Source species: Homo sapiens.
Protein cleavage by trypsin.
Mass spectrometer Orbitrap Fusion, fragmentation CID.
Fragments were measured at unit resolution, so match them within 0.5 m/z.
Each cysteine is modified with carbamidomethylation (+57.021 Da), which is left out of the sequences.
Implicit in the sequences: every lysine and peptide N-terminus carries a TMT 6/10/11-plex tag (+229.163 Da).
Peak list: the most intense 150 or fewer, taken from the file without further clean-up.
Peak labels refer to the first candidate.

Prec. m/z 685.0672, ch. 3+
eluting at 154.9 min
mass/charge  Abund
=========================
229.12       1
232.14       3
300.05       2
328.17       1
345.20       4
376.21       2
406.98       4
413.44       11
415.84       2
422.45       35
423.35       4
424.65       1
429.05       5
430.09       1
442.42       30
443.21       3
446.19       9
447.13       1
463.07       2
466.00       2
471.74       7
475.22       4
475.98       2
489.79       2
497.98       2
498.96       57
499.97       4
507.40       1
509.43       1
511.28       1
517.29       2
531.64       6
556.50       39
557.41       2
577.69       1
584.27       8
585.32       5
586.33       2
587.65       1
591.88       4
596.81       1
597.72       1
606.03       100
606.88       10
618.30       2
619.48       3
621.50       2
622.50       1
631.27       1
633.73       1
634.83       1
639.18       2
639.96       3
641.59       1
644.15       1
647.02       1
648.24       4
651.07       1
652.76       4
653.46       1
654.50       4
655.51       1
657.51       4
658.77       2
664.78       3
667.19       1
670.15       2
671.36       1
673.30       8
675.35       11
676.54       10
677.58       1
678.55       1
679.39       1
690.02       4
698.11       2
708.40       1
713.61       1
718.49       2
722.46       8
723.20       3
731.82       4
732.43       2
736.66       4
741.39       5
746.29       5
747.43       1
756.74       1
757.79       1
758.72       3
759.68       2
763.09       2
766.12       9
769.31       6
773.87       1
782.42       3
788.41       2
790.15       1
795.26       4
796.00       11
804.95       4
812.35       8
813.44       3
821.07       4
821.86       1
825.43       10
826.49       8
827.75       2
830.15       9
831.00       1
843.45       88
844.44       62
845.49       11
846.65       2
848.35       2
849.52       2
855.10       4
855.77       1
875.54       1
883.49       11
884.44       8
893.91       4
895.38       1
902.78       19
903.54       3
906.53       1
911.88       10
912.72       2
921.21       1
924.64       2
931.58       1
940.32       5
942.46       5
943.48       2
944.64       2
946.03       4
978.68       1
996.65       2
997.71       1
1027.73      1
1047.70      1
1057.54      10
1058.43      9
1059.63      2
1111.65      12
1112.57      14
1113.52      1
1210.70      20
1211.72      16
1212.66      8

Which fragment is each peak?
- y2 +GR, 232.14
- y3 +L, 345.20
- y4 +T, 446.19
- y5 +A, 517.29
- y6 +T, 618.30
- y7 +G, 675.35
- y8 +A, 746.29
- y9 +P, 843.45
- y9(2+), 422.45
- y10 +V, 942.46
- y10(2+), 471.74
- y11 +D, 1057.54
- y13(2+) +AI, 621.50
- b3 +QLL, 584.27
- b6 +VEA, 883.49
- b6(2+), 442.42
- b7 +I, 996.65
- b7(2+), 498.96
- b8 +D, 1111.65
- b9 +V, 1210.70
- b9(2+), 606.03
- b12(2+) +PAG, 718.49
- b16(2+), 911.88
- y9-H2O, 825.43
- y9-H2O(2+), 413.44
- b16-H2O(2+), 902.78
- a3 or b8(2+), 556.50
- y4 13C, 447.13
- y8 13C, 747.43
- y10 13C, 943.48
- b7 13C, 997.71
- b9 13C, 1211.72

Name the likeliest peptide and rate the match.
QLLVEAIDVPAGTATLGR
Probability correct: 0.99

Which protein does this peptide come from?
Integrin beta-4 (ITGB4, P16144), residues 959 to 976.

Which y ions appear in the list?
y2, y3, y4, y5, y6, y7, y8, y9, y10, y11 and y13.